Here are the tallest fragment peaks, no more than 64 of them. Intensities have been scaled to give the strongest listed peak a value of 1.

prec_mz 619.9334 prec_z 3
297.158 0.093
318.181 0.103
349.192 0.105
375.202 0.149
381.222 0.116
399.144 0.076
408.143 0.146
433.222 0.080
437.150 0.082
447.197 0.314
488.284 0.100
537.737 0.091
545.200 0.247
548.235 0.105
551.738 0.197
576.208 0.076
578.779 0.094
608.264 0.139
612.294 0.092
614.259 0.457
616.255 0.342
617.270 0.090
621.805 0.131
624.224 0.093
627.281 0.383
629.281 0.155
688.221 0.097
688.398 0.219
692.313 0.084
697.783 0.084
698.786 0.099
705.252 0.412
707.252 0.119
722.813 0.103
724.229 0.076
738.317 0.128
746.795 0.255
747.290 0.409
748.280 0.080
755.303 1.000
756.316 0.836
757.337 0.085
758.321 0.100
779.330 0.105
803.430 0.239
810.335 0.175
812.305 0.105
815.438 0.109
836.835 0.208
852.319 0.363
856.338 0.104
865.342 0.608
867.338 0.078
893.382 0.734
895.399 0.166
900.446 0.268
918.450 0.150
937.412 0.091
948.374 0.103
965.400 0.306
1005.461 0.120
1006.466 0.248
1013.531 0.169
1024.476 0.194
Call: KGDDC(+57.02)EFLHEYDMAK (almost certain, 99%)
Calculated monoisotopic mass: 1856.7709 Da | Error: +4.0 ppm | Share of listed intensity explained: 67% | Bond coverage: 12 of 14 | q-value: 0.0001
Peak annotations:
* 349.192 = y3
* 399.144 = b4-NH3
* 408.143 = EYD internal
* 437.150 = C(+57.02)EF internal
* 447.197 = y7^2
* 545.200 = HEYD internal
* 551.738 = b9^2
* 576.208 = b5
* 614.259 = precursor-NH3^3
* 616.255 = b10^2
* 627.281 = y5
* 688.221 = b6-NH3
* 697.783 = b11^2
* 705.252 = b6
* 738.317 = y6-H2O
* 746.795 = b12-NH3^2
* 747.290 = b12-NH3^2 iso1
* 755.303 = b12^2
* 756.316 = y6
* 779.330 = y12^2
* 812.305 = b13-NH3^2
* 836.835 = y13^2
* 852.319 = b7
* 856.338 = b14^2
* 865.342 = y14^2
* 893.382 = y7
* 937.412 = a8
* 948.374 = b8-NH3
* 965.400 = b8
* 1006.466 = y8

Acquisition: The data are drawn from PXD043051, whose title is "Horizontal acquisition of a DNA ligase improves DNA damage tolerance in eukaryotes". Source organism: Adineta vaga. Experimental condition: material: whole animal soluble protein extract. The peptides come from proteins digested with trypsin. What were the spectra measured on? timsTOF Pro.